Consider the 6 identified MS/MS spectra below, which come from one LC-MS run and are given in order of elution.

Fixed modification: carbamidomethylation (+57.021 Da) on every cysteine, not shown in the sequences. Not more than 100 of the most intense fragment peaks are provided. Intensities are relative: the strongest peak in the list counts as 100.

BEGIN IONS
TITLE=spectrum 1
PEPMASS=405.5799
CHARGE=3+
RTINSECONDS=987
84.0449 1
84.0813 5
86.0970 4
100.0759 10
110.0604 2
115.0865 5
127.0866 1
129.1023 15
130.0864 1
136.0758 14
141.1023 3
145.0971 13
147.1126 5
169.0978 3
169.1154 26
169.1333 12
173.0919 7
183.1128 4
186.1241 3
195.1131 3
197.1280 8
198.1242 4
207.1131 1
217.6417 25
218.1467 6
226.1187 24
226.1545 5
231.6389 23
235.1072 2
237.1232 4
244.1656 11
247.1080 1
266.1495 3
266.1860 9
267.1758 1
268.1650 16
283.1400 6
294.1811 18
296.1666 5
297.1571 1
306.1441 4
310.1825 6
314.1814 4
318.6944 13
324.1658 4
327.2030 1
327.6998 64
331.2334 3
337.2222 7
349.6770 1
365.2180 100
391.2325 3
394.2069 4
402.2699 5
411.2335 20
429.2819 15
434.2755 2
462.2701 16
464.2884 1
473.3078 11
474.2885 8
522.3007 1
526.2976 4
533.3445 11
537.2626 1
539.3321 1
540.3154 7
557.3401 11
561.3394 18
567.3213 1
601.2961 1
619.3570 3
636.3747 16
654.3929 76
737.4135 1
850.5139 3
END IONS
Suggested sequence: PVAPPVPQGKPK
Est. probability: 99%
Modified residues: none
Calculated monoisotopic mass: 1213.7183 Da
Precursor mass error: -0.3 ppm
Share of listed intensity explained: 68%
Organism: Nezara viridula
Fragment annotation:
* 84.0449 = Imm-Q-NH3
* 84.0813 = Imm-K-NH3
* 129.1023 = y1-H2O
* 130.0864 = y1-NH3
* 141.1023 = internal AP-CO
* 147.1126 = y1
* 169.0978 = internal AP
* 169.1333 = a2
* 186.1241 = internal GK
* 195.1131 = internal PP
* 197.1280 = b2
* 198.1242 = internal PQ-CO
* 226.1187 = internal PQ
* 226.1545 = y2-H2O
* 244.1656 = y2
* 266.1495 = internal APP
* 268.1650 = b3
* 283.1400 = internal PQG
* 294.1811 = internal PPV
* 314.1814 = internal QGK
* 327.6998 = y6++
* 337.2222 = a4
* 365.2180 = b4
* 391.2325 = internal PPVP
* 411.2335 = internal PQGK
* 429.2819 = y4
* 434.2755 = a5
* 462.2701 = b5
* 474.2885 = y9++
* 526.2976 = b11-NH3++
* 533.3445 = a6
* 540.3154 = y5-NH3
* 557.3401 = y5
* 561.3394 = b6
* 654.3929 = y6
* 850.5139 = y8

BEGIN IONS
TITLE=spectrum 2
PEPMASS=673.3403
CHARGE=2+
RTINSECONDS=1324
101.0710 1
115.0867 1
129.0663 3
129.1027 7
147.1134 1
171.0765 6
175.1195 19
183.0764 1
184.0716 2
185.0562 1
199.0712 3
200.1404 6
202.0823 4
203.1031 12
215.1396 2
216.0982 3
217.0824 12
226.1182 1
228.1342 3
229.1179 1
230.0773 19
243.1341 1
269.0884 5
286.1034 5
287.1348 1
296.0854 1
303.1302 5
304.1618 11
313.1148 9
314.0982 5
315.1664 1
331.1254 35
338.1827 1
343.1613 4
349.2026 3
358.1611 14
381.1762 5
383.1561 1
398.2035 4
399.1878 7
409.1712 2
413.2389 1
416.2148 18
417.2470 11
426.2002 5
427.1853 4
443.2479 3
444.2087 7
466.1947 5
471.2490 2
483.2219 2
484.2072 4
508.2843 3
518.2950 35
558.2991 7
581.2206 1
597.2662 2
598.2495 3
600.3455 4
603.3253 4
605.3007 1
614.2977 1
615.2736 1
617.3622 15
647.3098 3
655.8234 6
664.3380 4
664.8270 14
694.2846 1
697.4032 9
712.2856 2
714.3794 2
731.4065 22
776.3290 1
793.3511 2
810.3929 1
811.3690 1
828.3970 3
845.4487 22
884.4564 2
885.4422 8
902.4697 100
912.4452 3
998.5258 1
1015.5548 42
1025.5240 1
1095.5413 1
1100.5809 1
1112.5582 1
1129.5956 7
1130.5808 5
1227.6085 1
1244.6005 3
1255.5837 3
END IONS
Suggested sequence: TN(+0.98)NLGNNVTLER
Est. probability: 90%
Not ruled out: TNN(+0.98)LGNNVTLER, probability 5%
Modified residues: deamidation on N2
Calculated monoisotopic mass: 1344.6634 Da
Precursor mass error: +2.0 ppm
Share of listed intensity explained: 75%
Organism: Nezara viridula
Fragment annotation (first sequence):
* 175.1195 = y1
* 199.0712 = b2-H2O
* 200.1404 = internal NL-CO
* 202.0823 = internal N(+0.98)N-CO
* 215.1396 = internal TL
* 217.0824 = b2
* 228.1342 = internal NL
* 230.0773 = internal N(+0.98)N
* 243.1341 = internal LE
* 287.1348 = y2-NH3
* 303.1302 = a3
* 304.1618 = y2
* 313.1148 = b3-H2O
* 314.0982 = b3-NH3
* 315.1664 = internal NVT
* 331.1254 = b3
* 343.1613 = internal N(+0.98)NL
* 416.2148 = a4
* 417.2470 = y3
* 426.2002 = b4-H2O
* 427.1853 = b4-NH3
* 443.2479 = internal VTLE
* 444.2087 = b4
* 483.2219 = b5-H2O
* 484.2072 = b5-NH3
* 508.2843 = y9++
* 518.2950 = y4
* 597.2662 = b6-H2O
* 598.2495 = b6-NH3
* 614.2977 = y11-NH3++
* 615.2736 = b6
* 617.3622 = y5
* 664.3380 = prec-H2O++
* 664.8270 = prec-NH3++
* 712.2856 = b7-NH3
* 714.3794 = y6-NH3
* 731.4065 = y6
* 845.4487 = y7
* 884.4564 = y8-H2O
* 885.4422 = y8-NH3
* 902.4697 = y8
* 998.5258 = y9-NH3
* 1015.5548 = y9
* 1129.5956 = y10
* 1227.6085 = y11-NH3

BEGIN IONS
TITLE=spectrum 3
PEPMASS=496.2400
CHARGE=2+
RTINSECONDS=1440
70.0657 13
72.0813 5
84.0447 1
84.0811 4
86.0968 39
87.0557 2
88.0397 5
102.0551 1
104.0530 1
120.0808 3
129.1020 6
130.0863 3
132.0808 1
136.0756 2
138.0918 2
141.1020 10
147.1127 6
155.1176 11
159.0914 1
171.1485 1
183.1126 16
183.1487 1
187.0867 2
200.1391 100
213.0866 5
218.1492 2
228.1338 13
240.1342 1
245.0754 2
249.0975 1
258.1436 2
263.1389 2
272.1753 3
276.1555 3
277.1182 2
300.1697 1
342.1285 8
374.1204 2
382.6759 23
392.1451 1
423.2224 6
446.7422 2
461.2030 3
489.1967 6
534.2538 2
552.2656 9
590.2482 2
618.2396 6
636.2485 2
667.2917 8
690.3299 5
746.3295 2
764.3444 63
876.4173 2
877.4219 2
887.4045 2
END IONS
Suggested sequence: NLPDEFEK
Est. probability: 99%
Modified residues: none
Calculated monoisotopic mass: 990.4658 Da
Precursor mass error: -0.4 ppm
Share of listed intensity explained: 81%
Organism: Nezara viridula
Fragment annotation:
* 70.0657 = Imm-P
* 84.0447 = Imm-E-H2O
* 84.0811 = Imm-K-NH3
* 86.0968 = Imm-L/I
* 87.0557 = a1
* 88.0397 = Imm-D
* 102.0551 = Imm-E
* 120.0808 = Imm-F
* 129.1020 = y1-H2O
* 130.0863 = y1-NH3
* 147.1127 = y1
* 200.1391 = a2
* 213.0866 = internal PD
* 228.1338 = b2
* 245.0754 = internal DE
* 258.1436 = y2-H2O
* 276.1555 = y2
* 277.1182 = internal EF
* 342.1285 = internal PDE
* 382.6759 = y6++
* 392.1451 = internal DEF
* 423.2224 = y3
* 489.1967 = internal PDEF
* 534.2538 = y4-H2O
* 552.2656 = y4
* 618.2396 = internal PDEFE
* 667.2917 = y5
* 746.3295 = y6-H2O
* 764.3444 = y6
* 877.4219 = y7

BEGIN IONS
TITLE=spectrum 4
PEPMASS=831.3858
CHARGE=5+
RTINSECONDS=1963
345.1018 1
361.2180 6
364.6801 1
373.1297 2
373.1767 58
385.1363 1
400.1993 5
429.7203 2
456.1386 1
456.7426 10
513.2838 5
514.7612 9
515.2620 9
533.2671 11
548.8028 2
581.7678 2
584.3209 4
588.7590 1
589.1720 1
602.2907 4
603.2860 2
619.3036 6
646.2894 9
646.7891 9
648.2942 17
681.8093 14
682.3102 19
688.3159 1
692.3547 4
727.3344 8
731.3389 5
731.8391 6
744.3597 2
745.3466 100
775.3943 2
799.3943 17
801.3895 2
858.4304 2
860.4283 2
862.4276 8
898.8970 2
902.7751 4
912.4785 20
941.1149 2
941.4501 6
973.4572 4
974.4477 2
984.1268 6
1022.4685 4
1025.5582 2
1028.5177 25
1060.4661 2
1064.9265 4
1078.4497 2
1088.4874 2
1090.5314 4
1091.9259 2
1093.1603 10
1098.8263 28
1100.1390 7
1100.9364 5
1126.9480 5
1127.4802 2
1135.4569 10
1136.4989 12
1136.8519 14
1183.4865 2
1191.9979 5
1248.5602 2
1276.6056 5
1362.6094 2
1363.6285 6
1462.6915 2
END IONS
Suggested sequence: KQEEAAAALLAAATPQHHHVMENEQDENDDLPN(+0.98)GDVSR via the M+1 peak
Est. probability: 90%
Modified residues: deamidation on N33
Calculated monoisotopic mass: 4150.8886 Da
Share of listed intensity explained: 58%
Organism: Nezara viridula
Fragment annotation:
* 345.1018 = internal NDD
* 361.2180 = y3
* 364.6801 = b7++
* 373.1767 = y7++
* 385.1363 = internal PN(+0.98)GD
* 400.1993 = b8++
* 429.7203 = y8++
* 456.7426 = b9++
* 513.2838 = b10++
* 515.2620 = y5-H2O
* 533.2671 = y5
* 548.8028 = b11++
* 584.3209 = b12++
* 648.2942 = y6
* 727.3344 = y7-H2O
* 745.3466 = y7
* 799.3943 = b8
* 858.4304 = y8
* 902.7751 = b25+++
* 912.4785 = b9
* 941.1149 = b26+++
* 941.4501 = b26+++ iso1
* 973.4572 = y9
* 984.1268 = b27+++
* 1025.5582 = b10
* 1088.4874 = y10
* 1098.8263 = b30+++

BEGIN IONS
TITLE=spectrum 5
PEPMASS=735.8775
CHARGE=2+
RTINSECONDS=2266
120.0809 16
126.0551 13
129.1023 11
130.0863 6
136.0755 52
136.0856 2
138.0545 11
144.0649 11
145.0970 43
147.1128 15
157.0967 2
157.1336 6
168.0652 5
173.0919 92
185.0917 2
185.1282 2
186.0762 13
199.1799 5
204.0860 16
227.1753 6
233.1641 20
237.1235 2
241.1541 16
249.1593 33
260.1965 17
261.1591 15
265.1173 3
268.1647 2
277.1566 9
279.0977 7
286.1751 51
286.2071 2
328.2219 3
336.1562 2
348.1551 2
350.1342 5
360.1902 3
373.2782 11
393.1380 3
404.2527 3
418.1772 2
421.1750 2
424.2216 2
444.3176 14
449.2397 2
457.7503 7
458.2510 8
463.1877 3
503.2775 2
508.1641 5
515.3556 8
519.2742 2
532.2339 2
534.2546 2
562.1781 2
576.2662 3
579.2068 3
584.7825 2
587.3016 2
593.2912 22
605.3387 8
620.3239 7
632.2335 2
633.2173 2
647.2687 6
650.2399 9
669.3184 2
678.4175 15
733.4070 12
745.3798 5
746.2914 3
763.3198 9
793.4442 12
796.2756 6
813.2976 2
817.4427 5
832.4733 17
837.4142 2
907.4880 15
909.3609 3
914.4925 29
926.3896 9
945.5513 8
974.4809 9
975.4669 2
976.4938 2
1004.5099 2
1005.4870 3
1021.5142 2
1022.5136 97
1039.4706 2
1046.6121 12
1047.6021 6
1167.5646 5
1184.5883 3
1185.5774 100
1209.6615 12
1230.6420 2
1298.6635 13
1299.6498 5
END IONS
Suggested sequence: TAIYN(+0.98)NDYAAILK
Est. probability: 99%
Modified residues: deamidation on N5
Calculated monoisotopic mass: 1469.7402 Da
Precursor mass error: +0.2 ppm
Share of listed intensity explained: 63%
Fragment annotation:
* 129.1023 = y1-H2O
* 130.0863 = y1-NH3
* 136.0755 = Imm-Y
* 145.0970 = a2
* 147.1128 = y1
* 157.1336 = internal AI-CO
* 173.0919 = b2
* 185.1282 = internal AI
* 199.1799 = internal IL-CO
* 227.1753 = internal IL
* 249.1593 = internal IY-CO
* 260.1965 = y2
* 268.1647 = b3-H2O
* 277.1566 = internal IY
* 279.0977 = internal YN(+0.98)
* 286.1751 = b3
* 350.1342 = internal DYA
* 373.2782 = y3
* 393.1380 = internal YN(+0.98)N
* 444.3176 = y4
* 449.2397 = b4
* 508.1641 = internal YN(+0.98)ND
* 515.3556 = y5
* 584.7825 = y10-NH3++
* 593.2912 = y10++
* 678.4175 = y6
* 793.4442 = y7
* 907.4880 = y8
* 1004.5099 = y9-H2O
* 1005.4870 = y9-NH3
* 1022.5136 = y9
* 1167.5646 = y10-H2O
* 1185.5774 = y10
* 1298.6635 = y11

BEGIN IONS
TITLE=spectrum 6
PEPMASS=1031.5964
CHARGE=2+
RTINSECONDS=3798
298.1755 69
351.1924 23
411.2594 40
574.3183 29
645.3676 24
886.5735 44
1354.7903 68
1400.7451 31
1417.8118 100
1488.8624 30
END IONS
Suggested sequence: SPIIYAPSM(+15.99)TVPVLFLLGK
Est. probability: 90%
Modified residues: oxidation on M9
Calculated monoisotopic mass: 2061.1584 Da
Precursor mass error: +9.6 ppm
Share of listed intensity explained: 62%
Organism: Nezara viridula
Fragment annotation:
* 298.1755 = b3
* 411.2594 = b4
* 574.3183 = b5
* 886.5735 = y8
* 1417.8118 = y13

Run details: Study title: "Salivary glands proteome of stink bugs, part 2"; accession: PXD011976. Sample origin: Nezara viridula. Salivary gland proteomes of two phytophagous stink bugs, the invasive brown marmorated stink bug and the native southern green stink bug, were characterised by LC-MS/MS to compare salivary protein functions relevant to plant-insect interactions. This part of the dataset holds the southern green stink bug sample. Sample conditions: material: salivary glands; sex and stage: mature female; extract: soluble protein extract, trypsin digest. The enzyme used for digestion was trypsin. Instrument of acquisition: Q Exactive Plus.